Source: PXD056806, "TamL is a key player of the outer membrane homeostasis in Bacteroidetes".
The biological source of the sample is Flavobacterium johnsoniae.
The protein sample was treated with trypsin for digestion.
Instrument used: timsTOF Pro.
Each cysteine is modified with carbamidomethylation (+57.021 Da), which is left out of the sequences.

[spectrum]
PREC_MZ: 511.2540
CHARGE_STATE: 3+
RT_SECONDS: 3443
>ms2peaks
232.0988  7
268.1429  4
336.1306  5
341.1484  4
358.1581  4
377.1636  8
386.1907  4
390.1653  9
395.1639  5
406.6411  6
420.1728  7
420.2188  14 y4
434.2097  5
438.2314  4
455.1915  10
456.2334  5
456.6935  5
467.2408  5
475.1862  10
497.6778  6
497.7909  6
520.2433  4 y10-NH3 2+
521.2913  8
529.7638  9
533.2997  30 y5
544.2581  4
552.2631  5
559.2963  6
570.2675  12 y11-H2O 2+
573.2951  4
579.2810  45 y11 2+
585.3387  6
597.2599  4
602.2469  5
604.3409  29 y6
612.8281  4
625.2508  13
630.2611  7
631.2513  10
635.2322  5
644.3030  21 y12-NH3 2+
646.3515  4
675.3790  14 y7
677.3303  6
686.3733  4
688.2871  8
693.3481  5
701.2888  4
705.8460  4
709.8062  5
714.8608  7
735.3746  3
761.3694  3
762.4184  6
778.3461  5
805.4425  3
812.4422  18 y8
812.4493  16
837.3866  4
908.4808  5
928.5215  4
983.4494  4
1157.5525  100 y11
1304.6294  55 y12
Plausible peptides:
1. NLFTEDHAALTGSR - 99%
Modifications: none
Elemental formula: C65H102N20O23
Monoisotopic mass: 1530.7427 Da
Precursor mass error: -1.6 ppm
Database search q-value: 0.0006
Measured neutral mass: 1530.740 Da
Peptide ends: one end was not made by the enzyme
Residues whose order the peaks leave open: N1-L2, T4-D6, T11-R14